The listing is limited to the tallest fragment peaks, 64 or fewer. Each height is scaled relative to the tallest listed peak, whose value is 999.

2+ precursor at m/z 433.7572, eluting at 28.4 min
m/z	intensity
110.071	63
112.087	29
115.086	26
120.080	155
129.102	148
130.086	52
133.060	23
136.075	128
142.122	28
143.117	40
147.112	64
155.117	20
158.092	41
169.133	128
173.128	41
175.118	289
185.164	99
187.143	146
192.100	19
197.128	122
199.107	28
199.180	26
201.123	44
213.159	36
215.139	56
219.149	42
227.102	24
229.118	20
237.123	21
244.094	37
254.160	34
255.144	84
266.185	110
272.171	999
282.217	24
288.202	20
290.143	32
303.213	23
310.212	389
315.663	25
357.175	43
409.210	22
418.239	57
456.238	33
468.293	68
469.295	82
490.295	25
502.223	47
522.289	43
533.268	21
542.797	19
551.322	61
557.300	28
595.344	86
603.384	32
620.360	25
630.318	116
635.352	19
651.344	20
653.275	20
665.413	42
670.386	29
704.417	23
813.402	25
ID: T[Dehydrated]LLVADPR
Est. probability: 85%
Precursor error: -2.7 ppm | Intensity explained: 51% | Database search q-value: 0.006 | Protein: Small ribosomal subunit protein uS9 (RPS16, P62249) | Protein's organism: Homo sapiens | Measured neutral mass: 865.500 Da
Peaks accounted for: R-17 immonium 112.087; y1-17 158.092; a2 169.133; y1 175.118; int LV-28 185.164; b2 197.128; int LV 213.159; y2-18 254.160; y2-17 255.144; y2 272.171; a3 282.217; b3 310.212; y5 557.300; b6 595.344; y6 670.386

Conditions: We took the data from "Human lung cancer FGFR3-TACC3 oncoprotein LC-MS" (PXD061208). Sample origin: Homo sapiens. Sample conditions: strain: A549; material: cell lysate immunoprecipitate; genotype: FGFR3 overexpression; extract: anti-FLAG immunoprecipitation. The digestion used trypsin. Peptides were fragmented with HCD and the spectra were recorded on Orbitrap Exploris 480.